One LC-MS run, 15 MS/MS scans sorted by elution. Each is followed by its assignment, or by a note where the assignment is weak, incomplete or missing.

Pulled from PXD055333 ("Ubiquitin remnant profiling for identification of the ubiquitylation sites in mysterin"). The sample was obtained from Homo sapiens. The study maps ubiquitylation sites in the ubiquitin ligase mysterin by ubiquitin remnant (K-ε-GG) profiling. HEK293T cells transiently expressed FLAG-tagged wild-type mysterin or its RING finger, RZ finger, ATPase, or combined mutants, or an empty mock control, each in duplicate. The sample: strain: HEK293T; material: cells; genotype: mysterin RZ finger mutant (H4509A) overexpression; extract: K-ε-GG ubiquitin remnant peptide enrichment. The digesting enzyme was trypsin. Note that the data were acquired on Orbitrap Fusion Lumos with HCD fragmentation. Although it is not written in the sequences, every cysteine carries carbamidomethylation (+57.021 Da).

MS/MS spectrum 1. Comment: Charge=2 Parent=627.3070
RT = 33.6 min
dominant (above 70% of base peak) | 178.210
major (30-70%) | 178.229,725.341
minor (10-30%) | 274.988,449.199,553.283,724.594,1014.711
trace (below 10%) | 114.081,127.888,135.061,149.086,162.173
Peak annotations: {"449.199": "y3", "725.341": "y5"}
Candidates, best first:
1. TNAK(gg)LYCNR	probable
Calculated monoisotopic mass: 1252.5983 Da | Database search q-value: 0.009 | Source protein: DnaJ homolog subfamily C member 7 (DNAJC7, Q99615)

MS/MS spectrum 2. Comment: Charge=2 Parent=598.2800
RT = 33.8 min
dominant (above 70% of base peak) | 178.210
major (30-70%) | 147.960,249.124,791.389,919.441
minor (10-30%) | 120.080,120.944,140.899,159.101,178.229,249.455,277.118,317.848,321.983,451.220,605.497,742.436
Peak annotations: {"120.080": "imm F", "249.124": "a2", "277.118": "b2", "451.220": "y6-18^2+", "791.389": "y5", "919.441": "y6"}
Candidates, best first:
1. FEQMK(gg)QDR	probable
Calculated monoisotopic mass: 1194.5452 Da | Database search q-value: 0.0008

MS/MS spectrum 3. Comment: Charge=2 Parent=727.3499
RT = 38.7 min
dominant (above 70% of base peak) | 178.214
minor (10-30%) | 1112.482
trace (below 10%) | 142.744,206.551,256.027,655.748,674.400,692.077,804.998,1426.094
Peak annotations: {"1112.482": "y9"}
Candidates, best first:
1. VK(gg)VETYNDESR	possible

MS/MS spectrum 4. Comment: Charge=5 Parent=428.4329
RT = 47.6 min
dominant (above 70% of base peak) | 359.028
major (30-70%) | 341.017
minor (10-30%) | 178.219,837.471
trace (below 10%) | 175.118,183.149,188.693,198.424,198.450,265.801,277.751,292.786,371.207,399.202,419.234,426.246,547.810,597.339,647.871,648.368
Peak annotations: {"175.118": "y1", "183.149": "a2", "419.234": "y6^2+", "547.810": "y8^2+", "597.339": "y9^2+", "647.871": "y10^2+", "648.368": "y10^2+ iso1", "837.471": "y6"}
Candidates, best first:
1. LPPGFSASSTVEKPSK(gg)VHR	probable
Calculated monoisotopic mass: 2137.1280 Da | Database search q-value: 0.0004 | Source protein: Nuclear pore complex protein Nup155 (NUP155, O75694)

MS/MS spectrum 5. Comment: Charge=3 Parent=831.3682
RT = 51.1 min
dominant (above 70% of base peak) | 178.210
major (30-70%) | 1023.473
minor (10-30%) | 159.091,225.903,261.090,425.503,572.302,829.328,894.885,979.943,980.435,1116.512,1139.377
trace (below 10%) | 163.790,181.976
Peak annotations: {"159.091": "imm W", "261.090": "b2", "829.328": "y6", "894.885": "y13^2+", "979.943": "y15^2+", "1023.473": "y16^2+", "1116.512": "y17^2+"}
Candidates, best first:
1. MEWSGICTTQQVK(gg)HNNECR	probable
Calculated monoisotopic mass: 2491.0791 Da | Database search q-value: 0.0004 | Source protein: General transcription factor 3C polypeptide 4 (GTF3C4, Q9UKN8)

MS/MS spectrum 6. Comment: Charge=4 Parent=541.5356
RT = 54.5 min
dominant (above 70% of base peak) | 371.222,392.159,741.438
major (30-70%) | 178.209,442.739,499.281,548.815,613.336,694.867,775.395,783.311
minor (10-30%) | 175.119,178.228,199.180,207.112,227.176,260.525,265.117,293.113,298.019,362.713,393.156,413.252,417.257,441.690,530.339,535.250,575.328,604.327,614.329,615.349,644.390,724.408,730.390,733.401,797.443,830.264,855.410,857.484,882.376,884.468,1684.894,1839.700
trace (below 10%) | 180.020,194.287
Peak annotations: {"175.119": "y1", "417.257": "y2", "442.739": "y6^2+", "499.281": "y7^2+", "548.815": "y8^2+", "604.327": "y9-18^2+", "613.336": "y9^2+", "694.867": "y10^2+", "730.390": "y11^2+", "775.395": "b7", "797.443": "y5", "884.468": "y6"}
Candidates, best first:
1. FKEVAEAYEVLSDKHK(gg)R	probable
2. FKEVAEAYEVLSDK(gg)HKR	unlikely
Calculated monoisotopic mass: 2162.1120 Da | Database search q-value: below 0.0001 | Source protein: DnaJ homolog subfamily B member 2 (DNAJB2, P25686)

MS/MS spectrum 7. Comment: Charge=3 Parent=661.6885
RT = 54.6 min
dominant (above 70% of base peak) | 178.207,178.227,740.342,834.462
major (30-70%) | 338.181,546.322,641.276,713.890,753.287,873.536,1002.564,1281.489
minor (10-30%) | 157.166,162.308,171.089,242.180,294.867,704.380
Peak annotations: {"546.322": "y6", "704.380": "y14-18^2+", "834.462": "y15^2+", "873.536": "y9", "1002.564": "y10"}
Candidates, best first:
1. SDIK(gg)GQHTETLLAGSLAK	possible

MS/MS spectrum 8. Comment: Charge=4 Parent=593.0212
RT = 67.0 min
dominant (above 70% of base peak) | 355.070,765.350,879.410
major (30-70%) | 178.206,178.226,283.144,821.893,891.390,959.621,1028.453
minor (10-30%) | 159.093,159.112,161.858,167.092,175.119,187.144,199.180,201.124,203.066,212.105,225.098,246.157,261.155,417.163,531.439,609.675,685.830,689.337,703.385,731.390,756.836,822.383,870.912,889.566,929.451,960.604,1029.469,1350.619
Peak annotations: {"159.093": "imm W", "175.119": "y1", "203.066": "int DS", "225.098": "int HS", "246.157": "y2", "283.144": "a2", "417.163": "int DSVD", "689.337": "y5", "756.836": "y11-17^2+", "765.350": "y11^2+", "821.893": "y12^2+", "879.410": "y13^2+", "891.390": "y7", "1028.453": "y8"}
Candidates, best first:
1. YFDSVDICK(gg)VHSDWQEAR	probable
Calculated monoisotopic mass: 2368.0542 Da | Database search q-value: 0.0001 | Source protein: Calpain-15 (CAPN15, O75808)

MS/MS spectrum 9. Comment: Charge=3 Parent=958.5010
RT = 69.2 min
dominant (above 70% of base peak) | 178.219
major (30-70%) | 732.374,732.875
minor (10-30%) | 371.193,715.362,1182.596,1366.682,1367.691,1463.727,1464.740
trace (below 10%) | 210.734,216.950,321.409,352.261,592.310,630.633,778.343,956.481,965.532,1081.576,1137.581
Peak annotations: {"371.193": "b3", "715.362": "y7", "732.374": "y14^2+", "732.875": "y14^2+ iso1", "1081.576": "b9", "1137.581": "y20-17^2+", "1182.596": "y11", "1366.682": "y13", "1367.691": "y13 iso1", "1463.727": "y14", "1464.740": "y14 iso1"}
Candidates, best first:
1. LEQLVQEQLK(gg)SPPSPELQGPPSTEK	probable
Calculated monoisotopic mass: 2872.4818 Da | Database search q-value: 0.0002 | Source protein: Bcl-2-like protein 12 (BCL2L12, Q9HB09)

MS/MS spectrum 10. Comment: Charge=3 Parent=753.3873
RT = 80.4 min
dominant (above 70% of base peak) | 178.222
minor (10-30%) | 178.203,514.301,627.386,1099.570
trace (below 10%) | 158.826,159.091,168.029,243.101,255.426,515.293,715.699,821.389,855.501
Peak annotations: {"514.301": "y4", "627.386": "y5", "855.501": "y7", "1099.570": "y9"}
Candidates, best first:
1. HVQEFYK(gg)LDEDIIPELR	probable
Calculated monoisotopic mass: 2257.1379 Da | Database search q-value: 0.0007 | Source protein: Zinc finger MYM-type protein 1 (ZMYM1, Q5SVZ6)

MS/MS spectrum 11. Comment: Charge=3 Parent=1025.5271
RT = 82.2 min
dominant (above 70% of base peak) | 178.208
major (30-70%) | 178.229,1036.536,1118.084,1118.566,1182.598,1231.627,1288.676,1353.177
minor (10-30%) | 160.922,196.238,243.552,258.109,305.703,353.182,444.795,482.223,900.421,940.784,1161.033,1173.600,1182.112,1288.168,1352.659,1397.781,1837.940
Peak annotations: {"258.109": "int QE", "353.182": "b3-18", "482.223": "b4-18", "1036.536": "y17^2+", "1118.084": "y18^2+", "1173.600": "y19-17^2+", "1182.112": "y19^2+", "1182.598": "b10-17", "1231.627": "y20^2+", "1288.168": "y21^2+", "1288.676": "y21^2+ iso1", "1397.781": "y11"}
Candidates, best first:
1. ELQELVQYPVEHPDKFLKFGMTPSK(gg)	possible
2. ELQELVQYPVEHPDK(gg)FLKFGMTPSK	unlikely
3. ELQELVQYPVEHPDKFLK(gg)FGMTPSK	unlikely
Source protein: Transitional endoplasmic reticulum ATPase (VCP, P55072)

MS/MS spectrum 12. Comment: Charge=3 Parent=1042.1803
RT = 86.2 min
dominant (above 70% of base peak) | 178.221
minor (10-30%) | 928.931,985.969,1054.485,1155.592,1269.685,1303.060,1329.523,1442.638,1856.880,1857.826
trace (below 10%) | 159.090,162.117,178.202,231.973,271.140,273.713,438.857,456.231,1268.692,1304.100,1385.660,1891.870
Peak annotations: {"456.231": "y4", "928.931": "y16^2+", "1054.485": "y9", "1155.592": "b9", "1268.692": "b10", "1329.523": "y11", "1442.638": "y12", "1856.880": "y16"}
Candidates, best first:
1. LK(gg)GIEEEEILPGFILCDPNNLCHSGR	possible

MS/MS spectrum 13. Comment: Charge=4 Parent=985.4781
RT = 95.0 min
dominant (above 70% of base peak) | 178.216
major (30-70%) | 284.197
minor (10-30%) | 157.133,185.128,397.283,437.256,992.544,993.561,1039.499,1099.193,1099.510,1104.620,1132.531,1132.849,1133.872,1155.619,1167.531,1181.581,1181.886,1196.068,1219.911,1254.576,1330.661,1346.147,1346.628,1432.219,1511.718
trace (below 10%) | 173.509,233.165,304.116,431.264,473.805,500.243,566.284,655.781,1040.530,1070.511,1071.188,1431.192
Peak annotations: {"157.133": "a2", "185.128": "b2", "284.197": "b3", "304.116": "int TSD", "397.283": "b4", "437.256": "y3", "500.243": "int QEK(gg)", "566.284": "y4", "1039.499": "y8", "1132.531": "y29^3+", "1167.531": "y9", "1254.576": "y10", "1346.147": "y22^2+", "1431.192": "y24^2+"}
Candidates, best first:
1. AIVLFTSDACGLSDVAHVESLQEK(gg)SQCALEEYVR	probable
Calculated monoisotopic mass: 3937.8826 Da | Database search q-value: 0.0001 | Source protein: COUP transcription factor 2 (NR2F2, P24468)

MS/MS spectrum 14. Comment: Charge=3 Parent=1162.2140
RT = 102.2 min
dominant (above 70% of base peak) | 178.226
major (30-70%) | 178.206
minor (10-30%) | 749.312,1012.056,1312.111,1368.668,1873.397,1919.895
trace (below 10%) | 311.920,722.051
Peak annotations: {"749.312": "b8", "1312.111": "y21^2+", "1368.668": "y22^2+", "1919.895": "y15"}
Candidates, best first:
1. SGSSMEAVLPIMSQFPEIETCVECSAK(gg)NLR	possible

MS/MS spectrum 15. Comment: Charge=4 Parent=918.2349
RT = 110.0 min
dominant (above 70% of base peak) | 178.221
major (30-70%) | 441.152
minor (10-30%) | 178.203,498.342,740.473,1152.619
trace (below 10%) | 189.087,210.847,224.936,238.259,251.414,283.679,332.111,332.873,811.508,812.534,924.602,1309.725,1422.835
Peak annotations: {"189.087": "a2", "332.111": "b3", "498.342": "y4", "740.473": "y5", "811.508": "y6", "924.602": "y7", "1422.835": "y11"}
Candidates, best first:
1. SEDPLFVLEHSLPIDTQYYLEQQLAK(gg)PLLR	possible